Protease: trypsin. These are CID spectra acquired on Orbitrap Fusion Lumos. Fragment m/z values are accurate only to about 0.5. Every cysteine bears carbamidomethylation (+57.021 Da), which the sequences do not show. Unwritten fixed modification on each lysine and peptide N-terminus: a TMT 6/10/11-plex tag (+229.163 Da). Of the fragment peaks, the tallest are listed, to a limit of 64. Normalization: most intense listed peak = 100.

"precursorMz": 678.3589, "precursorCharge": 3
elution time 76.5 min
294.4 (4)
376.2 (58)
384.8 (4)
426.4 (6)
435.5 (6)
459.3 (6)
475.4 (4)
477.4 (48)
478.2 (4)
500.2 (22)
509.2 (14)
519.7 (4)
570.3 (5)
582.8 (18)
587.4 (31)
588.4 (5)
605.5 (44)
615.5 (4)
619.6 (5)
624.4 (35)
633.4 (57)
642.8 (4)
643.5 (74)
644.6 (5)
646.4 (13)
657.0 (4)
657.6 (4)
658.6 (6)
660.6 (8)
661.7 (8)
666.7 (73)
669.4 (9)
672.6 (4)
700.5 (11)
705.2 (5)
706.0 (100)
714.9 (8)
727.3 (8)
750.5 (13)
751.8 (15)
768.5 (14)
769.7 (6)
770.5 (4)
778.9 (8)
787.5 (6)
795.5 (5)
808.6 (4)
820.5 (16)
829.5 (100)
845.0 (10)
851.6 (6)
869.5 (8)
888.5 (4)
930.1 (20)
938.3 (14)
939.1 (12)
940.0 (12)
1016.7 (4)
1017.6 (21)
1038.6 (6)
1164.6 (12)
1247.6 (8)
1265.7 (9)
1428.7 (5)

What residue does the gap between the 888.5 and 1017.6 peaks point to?
The gap comes to 129.1. The residue that fits is glutamate (E), residue mass 129.0.

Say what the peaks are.
376.2 is y(1) +K | 477.4 is y(2) +T | 605.5 is y(3) +Q | 768.5 is y(4) +Y | 384.8 is y(4) 2+ | 869.5 is y(5) +T | 435.5 is y(5) 2+ | 1016.7 is y(6) +F | 587.4 is b(3) +QND | 700.5 is b(4) +I | 787.5 is b(5) +S | 888.5 is b(6) +T | 1017.6 is b(7) +E | 1164.6 is b(8) +F | 582.8 is b(8) 2+ | 1265.7 is b(9) +T | 633.4 is b(9) 2+ | 1428.7 is b(10) +Y | 778.9 is b(11) 2+ +Q | 829.5 is b(12) 2+ +T | 750.5 is y(4)-H2O | 851.6 is y(5)-H2O | 570.3 is b(3)-NH3 | 706.0 is b(10)-H2O 2+ | 820.5 is b(12)-H2O 2+ | 509.2 is y(6) 2+ or b(7) 2+ | 478.2 is y(2) iso1

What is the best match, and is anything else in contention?
QNDISTEFTYQTK
Conf.: high, 99%
Lower-ranked matches: none

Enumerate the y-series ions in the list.
y1, y2, y3, y4, y5 and y6.